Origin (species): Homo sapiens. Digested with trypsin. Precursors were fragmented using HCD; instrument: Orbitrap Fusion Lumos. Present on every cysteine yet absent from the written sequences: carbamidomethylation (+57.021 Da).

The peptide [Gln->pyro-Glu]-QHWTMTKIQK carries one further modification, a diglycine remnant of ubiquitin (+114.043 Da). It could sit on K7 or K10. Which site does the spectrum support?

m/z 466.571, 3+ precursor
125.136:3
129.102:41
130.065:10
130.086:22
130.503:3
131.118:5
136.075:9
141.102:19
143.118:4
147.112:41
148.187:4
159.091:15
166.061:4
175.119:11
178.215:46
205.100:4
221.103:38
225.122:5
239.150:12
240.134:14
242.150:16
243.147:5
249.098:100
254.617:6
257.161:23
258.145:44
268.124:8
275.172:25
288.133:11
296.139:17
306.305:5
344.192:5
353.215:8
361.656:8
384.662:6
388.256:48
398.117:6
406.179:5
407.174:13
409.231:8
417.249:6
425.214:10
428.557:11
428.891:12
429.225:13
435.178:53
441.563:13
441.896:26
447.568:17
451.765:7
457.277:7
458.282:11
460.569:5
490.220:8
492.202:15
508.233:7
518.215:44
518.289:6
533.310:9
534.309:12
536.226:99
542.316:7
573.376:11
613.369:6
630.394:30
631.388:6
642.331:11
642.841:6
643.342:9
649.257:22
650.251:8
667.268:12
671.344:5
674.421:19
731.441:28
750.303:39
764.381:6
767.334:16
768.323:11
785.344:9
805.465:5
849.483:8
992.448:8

The location is K7: [Gln->pyro-Glu]-QHWTMTK[GG]IQK. The signal assigned to y1 at 147.112, y2 at 275.172 and y3 at 388.256 is compatible with K7 and not with K10.

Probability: 99%
Annotation: y1 = 147.112, y2 = 275.172, y3 = 388.256, y4 = 630.394, y5 = 731.441, b2 = 249.098, b3 = 435.178, b4 = 536.226, b5 = 667.268, b6++ = 384.662, y1-H2O = 129.102, y1-NH3 = 130.086, y2-H2O = 257.161, y2-NH3 = 258.145, y4-NH3 = 613.369, b4-H2O = 518.215, b5-H2O = 649.257, b6-H2O = 750.303, b7-H2O = 992.448, a2 = 221.103, a4 = 508.233, precursor-H2O+++ = 460.569, int IQ = 242.150, int WT = 288.133, int TK[GG] = 344.192, int TK[GG]I = 457.277, immonium W = 159.091